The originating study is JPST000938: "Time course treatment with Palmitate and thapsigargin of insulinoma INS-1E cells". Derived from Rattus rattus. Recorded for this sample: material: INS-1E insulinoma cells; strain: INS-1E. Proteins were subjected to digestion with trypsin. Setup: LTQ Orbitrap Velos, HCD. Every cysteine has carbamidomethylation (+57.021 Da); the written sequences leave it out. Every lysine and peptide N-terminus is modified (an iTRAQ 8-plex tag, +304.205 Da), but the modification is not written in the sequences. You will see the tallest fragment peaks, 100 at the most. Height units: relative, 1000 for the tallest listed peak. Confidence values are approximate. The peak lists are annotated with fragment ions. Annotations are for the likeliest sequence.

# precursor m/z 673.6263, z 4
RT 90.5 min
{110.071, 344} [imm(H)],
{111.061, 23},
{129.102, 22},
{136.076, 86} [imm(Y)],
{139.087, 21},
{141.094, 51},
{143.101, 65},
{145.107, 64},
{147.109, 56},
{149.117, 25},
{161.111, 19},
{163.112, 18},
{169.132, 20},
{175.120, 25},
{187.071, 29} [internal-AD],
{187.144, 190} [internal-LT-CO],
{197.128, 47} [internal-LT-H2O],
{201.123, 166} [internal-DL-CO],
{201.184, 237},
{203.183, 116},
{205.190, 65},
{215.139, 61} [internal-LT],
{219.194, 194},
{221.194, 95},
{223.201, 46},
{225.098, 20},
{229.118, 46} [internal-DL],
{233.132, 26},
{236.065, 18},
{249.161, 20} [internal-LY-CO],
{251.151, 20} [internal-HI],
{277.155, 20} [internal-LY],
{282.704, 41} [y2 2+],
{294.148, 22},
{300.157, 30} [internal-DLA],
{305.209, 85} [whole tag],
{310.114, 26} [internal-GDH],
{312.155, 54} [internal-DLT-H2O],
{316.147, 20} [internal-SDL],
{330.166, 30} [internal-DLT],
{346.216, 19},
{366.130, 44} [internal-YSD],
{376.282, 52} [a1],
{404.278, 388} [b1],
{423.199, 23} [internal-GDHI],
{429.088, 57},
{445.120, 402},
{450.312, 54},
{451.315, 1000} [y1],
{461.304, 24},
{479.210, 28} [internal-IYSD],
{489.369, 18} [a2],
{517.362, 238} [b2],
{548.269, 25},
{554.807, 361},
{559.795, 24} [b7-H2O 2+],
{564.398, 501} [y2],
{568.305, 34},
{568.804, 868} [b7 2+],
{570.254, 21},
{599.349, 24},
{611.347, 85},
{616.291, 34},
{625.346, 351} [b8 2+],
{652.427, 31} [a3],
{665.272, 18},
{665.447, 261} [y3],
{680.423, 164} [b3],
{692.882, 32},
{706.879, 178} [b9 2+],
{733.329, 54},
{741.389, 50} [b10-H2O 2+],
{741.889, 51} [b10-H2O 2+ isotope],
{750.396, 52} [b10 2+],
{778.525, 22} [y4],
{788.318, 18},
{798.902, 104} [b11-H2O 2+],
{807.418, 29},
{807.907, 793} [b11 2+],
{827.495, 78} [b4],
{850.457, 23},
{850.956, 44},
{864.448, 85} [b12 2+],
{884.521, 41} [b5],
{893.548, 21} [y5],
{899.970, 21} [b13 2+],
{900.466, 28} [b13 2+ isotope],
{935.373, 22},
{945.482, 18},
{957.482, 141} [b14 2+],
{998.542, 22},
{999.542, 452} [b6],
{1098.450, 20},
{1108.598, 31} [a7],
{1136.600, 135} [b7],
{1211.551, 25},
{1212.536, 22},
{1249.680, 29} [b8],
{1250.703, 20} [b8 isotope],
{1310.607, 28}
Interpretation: VLYFGDHIYSDLADLTLK
Confidence: 99%
Runners-up: none
Mods: only the fixed ones
Elemental formula: C112[13C]14H195N27[15N]2O35
Error: -0.7 ppm
Explained intensity: 73%
Measured neutral mass: 2690.476 Da
Stretches of unproven order: none